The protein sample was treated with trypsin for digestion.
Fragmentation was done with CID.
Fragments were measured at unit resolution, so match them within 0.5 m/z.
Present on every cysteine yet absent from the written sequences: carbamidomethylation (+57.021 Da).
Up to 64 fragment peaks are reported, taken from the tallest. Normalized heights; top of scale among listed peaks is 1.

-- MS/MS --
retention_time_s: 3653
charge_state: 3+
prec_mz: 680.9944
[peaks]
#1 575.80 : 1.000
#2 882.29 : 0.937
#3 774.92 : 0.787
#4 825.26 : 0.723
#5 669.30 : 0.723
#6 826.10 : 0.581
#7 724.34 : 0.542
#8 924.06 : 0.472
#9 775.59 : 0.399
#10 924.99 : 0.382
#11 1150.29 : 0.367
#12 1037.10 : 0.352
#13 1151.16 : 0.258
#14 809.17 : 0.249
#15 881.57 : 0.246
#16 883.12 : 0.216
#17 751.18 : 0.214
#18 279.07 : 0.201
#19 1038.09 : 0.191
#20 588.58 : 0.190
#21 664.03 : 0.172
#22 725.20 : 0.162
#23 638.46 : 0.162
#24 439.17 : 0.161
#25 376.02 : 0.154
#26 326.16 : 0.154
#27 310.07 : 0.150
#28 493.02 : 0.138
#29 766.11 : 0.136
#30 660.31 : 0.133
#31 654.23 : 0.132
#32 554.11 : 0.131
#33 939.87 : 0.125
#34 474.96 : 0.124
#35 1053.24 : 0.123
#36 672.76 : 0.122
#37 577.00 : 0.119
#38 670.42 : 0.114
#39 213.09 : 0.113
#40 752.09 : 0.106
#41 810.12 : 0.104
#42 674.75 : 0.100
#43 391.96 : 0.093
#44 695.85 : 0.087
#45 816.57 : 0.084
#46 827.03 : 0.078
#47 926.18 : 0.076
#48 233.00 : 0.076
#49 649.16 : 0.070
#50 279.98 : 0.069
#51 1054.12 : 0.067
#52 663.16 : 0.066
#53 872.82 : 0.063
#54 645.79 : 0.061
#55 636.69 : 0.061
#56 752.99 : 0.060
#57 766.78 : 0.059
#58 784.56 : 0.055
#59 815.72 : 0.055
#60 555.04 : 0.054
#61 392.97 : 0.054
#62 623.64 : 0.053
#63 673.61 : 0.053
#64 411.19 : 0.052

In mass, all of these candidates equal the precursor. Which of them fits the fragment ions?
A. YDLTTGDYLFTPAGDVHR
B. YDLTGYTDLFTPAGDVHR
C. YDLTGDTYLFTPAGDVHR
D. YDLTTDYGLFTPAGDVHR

A, i.e. YDLTTGDYLFTPAGDVHR.

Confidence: near certain, 99%
Peak annotations:
* 411.19 = y3
* 654.23 = y6
* 751.18 = y7
* 638.46 = y11++
* 695.85 = y12++
* 724.34 = y13++
* 774.92 = y14++
* 825.26 = y15++
* 882.29 = y16++
* 588.58 = y16+++
* 939.87 = y17++
* 279.07 = b2
* 645.79 = b11++
* 766.11 = y14-H2O++ or b7
* 752.09 = y7 13C